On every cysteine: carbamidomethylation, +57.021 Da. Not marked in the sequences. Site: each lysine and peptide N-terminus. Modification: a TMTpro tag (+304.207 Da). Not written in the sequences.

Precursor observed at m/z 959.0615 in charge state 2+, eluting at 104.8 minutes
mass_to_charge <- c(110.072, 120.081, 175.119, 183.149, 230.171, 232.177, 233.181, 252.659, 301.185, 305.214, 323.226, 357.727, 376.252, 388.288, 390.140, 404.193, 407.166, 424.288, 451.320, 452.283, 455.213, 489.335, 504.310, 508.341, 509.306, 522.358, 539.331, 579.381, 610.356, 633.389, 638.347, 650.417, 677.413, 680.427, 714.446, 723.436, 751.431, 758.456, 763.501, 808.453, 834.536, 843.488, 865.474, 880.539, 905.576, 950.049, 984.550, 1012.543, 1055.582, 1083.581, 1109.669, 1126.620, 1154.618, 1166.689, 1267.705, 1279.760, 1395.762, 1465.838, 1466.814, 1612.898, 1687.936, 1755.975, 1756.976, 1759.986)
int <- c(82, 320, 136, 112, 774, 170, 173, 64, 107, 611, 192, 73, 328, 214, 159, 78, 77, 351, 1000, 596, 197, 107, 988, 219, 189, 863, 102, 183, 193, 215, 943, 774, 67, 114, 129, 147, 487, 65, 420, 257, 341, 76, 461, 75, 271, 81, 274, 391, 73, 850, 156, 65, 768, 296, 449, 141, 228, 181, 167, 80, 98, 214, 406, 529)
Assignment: FGELGGFAAIQAK, probability 99%
Modifications: only the fixed ones
Calculated mass: 1916.1017 Da
Precursor mass error: +3.5 ppm
Intensity explained: 65%
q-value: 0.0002
Protein: Ubiquitin carboxyl-terminal hydrolase 24 (USP24, Q9UPU5)
Order not shown by the fragments: none
Matched peaks:
mz,ion
451.320,y1 +K
522.358,y2 +A
650.417,y3 +Q
763.501,y4 +I
834.536,y5 +A
905.576,y6 +A
1109.669,y8 +GF
1166.689,y9 +G
1279.760,y10 +L
1465.838,y12 +GE
452.283,b1 +F
509.306,b2 +G
638.347,b3 +E
751.431,b4 +L
808.453,b5 +G
865.474,b6 +G
1012.543,b7 +F
1083.581,b8 +A
1154.618,b9 +A
1267.705,b10 +I
1395.762,b11 +Q
633.389,y3-NH3
424.288,a1
610.356,a3
723.436,a4
984.550,a7
1055.582,a8
1126.620,a9
950.049,p-H2O 2+
120.081,immonium F
305.214,whole tag

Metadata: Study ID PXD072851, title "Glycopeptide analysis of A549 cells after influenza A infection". Host proteins cross-linked to influenza A haemagglutinin were knocked down by siRNA in A549 cells, and the effect on the host proteome and on haemagglutinin glycosylation after infection was measured. Full proteome and glycopeptide-enriched samples were TMT-labelled, pooled and pre-fractionated before LC-MS/MS; these runs are full-proteome fractions of one TMT set. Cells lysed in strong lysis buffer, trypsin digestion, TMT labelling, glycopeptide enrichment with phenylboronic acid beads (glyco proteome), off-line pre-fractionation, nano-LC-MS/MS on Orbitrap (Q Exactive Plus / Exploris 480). Recorded for this sample: organism: Homo sapiens; influenza A virus; strain: A549; material: cells; fraction: F14. The digestion used trypsin. MS2 fragmentation method: HCD.